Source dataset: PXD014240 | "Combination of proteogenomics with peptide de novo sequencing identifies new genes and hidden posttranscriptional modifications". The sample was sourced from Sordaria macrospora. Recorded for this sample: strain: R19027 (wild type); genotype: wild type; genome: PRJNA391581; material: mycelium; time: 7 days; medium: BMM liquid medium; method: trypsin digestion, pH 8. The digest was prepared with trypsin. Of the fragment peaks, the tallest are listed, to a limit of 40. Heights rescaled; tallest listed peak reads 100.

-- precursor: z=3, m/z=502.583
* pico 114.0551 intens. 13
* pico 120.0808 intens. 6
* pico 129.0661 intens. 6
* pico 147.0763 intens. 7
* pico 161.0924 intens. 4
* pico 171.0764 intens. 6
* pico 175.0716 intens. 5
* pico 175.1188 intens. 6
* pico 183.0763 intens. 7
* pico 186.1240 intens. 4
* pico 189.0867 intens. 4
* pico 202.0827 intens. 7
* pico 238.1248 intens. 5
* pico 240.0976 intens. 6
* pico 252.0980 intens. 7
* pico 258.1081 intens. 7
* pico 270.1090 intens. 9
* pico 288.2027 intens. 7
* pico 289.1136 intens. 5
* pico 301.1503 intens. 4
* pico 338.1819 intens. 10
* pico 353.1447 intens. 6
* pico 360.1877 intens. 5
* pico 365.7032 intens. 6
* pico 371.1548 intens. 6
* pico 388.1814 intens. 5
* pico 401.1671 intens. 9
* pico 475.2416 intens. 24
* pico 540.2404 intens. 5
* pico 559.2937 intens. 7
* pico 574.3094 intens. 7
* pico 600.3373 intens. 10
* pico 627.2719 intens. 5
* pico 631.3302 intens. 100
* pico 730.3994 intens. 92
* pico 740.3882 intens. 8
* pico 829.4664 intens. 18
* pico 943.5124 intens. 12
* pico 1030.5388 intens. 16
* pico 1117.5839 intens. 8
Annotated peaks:
y1 +R: 175.1188
y2 +Y: 338.1819
y3 +H: 475.2416
y3++: 238.1248
y4 +V: 574.3094
y5 +G: 631.3302
y6 +V: 730.3994
y6++: 365.7032
y7 +V: 829.4664
y8 +N: 943.5124
y9 +S: 1030.5388
y10 +S: 1117.5839
y10++: 559.2937
b1 +[Acetyl]-A: 114.0551
b2-H2O: 183.0763
b3-H2O: 270.1090
b4-H2O: 371.1548
int(SS-CO): 147.0763
int(ST-CO): 161.0924
int(ST-H2O): 171.0764
int(SS): 175.0716
int(ST): 189.0867
int(SN): 202.0827
int(SSN): 289.1136
int(SNV): 301.1503
int(SSNV): 388.1814
Peptide candidates:
- [Acetyl]-ASSTSSNVVGVHYR (99%)
Modified residues: acetylation on the N-terminus | Elemental formula: C63H100N20O23 | Theoretical neutral mass: 1504.7270 Da | Share of listed intensity explained: 81% | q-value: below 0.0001 | Protein's organism: Sordaria macrospora